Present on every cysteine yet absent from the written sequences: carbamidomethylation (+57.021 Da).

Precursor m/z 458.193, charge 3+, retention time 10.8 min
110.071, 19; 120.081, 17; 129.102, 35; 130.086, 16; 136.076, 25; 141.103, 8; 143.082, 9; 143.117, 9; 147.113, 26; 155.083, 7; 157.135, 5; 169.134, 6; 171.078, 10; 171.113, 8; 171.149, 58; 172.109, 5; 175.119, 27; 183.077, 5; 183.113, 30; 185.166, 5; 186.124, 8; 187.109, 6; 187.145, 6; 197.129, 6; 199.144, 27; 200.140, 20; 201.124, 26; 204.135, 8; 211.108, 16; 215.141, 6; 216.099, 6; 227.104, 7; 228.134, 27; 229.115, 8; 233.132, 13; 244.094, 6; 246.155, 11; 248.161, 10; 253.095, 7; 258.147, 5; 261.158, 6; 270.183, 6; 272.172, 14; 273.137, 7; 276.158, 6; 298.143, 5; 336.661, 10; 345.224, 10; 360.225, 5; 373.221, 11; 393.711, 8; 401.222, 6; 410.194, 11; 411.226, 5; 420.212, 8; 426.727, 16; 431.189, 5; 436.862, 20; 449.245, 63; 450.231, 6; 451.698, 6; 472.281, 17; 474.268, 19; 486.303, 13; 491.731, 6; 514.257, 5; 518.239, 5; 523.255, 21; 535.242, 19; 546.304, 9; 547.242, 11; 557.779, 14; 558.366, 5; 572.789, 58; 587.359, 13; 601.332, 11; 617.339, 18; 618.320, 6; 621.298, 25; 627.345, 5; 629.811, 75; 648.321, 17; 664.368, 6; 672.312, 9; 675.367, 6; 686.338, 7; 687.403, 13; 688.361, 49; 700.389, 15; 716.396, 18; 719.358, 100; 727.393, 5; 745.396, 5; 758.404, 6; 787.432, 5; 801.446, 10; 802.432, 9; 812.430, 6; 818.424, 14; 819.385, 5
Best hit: M(ox)DQYFHQMEK
Confidence: 0.90
Share of listed intensity explained: 15%; Residues the ladder does not order: M1-Q3, H6-M8
Ions assigned:
147.113	y1+
276.158	y2+
672.312	y5+
336.661	y5++
819.385	y6+
410.194	y6++
491.731	y7++
129.102	y1-H2O+
130.086	y1-NH3+
258.147	y2-H2O+
547.242	y8-NH3++
436.862	parent-CH4SO+++
110.071	immonium H
120.081	immonium F
136.076	immonium Y

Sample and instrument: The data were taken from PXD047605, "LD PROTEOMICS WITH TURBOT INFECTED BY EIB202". Source species: Scophthalmus maximus. Liver homogenised in sucrose buffer, lipid droplets purified by ultracentrifugation and washing, proteins extracted; 4D label-free LC-MS/MS on Q Exactive HF. Digestion protease: trypsin. Spectra were acquired by HCD fragmentation; the instrument was Q Exactive HF.